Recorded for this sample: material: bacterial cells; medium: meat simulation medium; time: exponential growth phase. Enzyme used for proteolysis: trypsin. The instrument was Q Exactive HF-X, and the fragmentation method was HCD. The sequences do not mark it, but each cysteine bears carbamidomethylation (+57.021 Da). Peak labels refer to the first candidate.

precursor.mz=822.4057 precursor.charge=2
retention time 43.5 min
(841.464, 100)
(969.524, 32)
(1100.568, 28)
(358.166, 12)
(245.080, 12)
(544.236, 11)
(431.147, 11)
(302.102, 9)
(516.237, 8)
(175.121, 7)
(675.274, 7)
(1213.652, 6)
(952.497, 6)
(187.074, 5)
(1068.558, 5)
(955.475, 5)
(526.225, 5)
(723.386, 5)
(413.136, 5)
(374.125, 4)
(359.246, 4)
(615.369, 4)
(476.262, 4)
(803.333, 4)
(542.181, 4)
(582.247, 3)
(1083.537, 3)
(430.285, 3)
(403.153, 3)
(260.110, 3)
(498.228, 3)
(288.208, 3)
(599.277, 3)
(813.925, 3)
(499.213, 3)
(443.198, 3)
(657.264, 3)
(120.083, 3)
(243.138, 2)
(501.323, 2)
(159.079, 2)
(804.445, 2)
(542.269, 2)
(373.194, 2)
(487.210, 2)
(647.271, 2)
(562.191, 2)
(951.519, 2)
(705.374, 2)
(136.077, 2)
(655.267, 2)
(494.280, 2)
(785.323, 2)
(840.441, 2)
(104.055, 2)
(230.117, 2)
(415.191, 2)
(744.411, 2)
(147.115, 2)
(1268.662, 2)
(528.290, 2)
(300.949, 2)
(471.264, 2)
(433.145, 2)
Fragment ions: 104.055 = immonium M | 159.079 = a2 | 175.121 = y1 | 187.074 = b2 | 243.138 = internal EL | 245.080 = internal ED | 260.110 = internal MQ | 288.208 = y2 | 302.102 = b3 | 358.166 = internal DEL | 359.246 = y3 | 373.194 = internal LMQ | 374.125 = internal EDE | 403.153 = a4 | 413.136 = b4-H2O | 430.285 = y4 | 431.147 = b4 | 476.262 = y9-H2O 2+ | 487.210 = internal EDEL | 501.323 = y5 | 516.237 = a5 | 526.225 = b5-H2O | 542.269 = y10-NH3 2+ | 544.236 = b5 | 615.369 = y6 | 657.264 = b6-H2O | 675.274 = b6 | 744.411 = y7 | 785.323 = b7-H2O | 803.333 = b7 | 841.464 = y8 | 951.519 = y9-H2O | 952.497 = y9-NH3 | 969.524 = y9 | 1083.537 = y10-NH3 | 1100.568 = y10 | 1213.652 = y11
Assignment: GEDELMQPENAAAIR (0.90)
Modified residues: none | Formula: C67H110N20O26S | Calculated monoisotopic mass: 1642.7621 Da | Error: +21.1 ppm | Share of listed intensity explained: 83% | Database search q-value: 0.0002 | Precursor neutral mass: 1642.797 Da